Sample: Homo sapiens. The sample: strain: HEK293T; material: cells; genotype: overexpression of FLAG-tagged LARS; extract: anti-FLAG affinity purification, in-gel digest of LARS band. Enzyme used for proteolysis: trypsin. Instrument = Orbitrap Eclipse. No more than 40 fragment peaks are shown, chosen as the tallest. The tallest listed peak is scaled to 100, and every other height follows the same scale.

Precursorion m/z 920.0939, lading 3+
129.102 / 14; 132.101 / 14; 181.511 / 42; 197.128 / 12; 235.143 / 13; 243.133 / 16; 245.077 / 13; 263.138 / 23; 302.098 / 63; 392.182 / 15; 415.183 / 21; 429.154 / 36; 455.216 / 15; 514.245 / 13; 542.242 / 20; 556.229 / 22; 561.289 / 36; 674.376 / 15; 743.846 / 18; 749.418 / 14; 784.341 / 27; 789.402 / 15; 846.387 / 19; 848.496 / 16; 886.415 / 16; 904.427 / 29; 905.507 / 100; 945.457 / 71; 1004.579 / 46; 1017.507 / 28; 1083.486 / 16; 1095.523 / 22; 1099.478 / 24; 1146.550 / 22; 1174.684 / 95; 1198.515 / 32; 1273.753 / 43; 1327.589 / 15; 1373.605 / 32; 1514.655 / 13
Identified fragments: y1 at 132.101 | y5 at 561.289 | y6 at 674.376 | y7 at 789.402 | y8 at 904.427 | y9 at 1017.507 | y10 at 1146.550 | b3 at 302.098 | b4 at 415.183 | b10 at 1083.486 | b11 at 1198.515 | y2-H2O at 243.133 | y8-H2O at 886.415 | internal PVEDD at 556.229
What it could be:
1. DGELPVEDDIDLSDVELDDLGKDEL (fairly confident)
Modifications: none
Chemical formula: C116H184N26O51
Theoretical neutral mass: 2757.2604 Da
Explained intensity: 31%
Backbone bonds with an ion: 11 of 24
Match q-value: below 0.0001
Source protein: Protein disulfide-isomerase A6 (PDIA6, Q15084)
Position in protein: 416-440
Taxon: Homo sapiens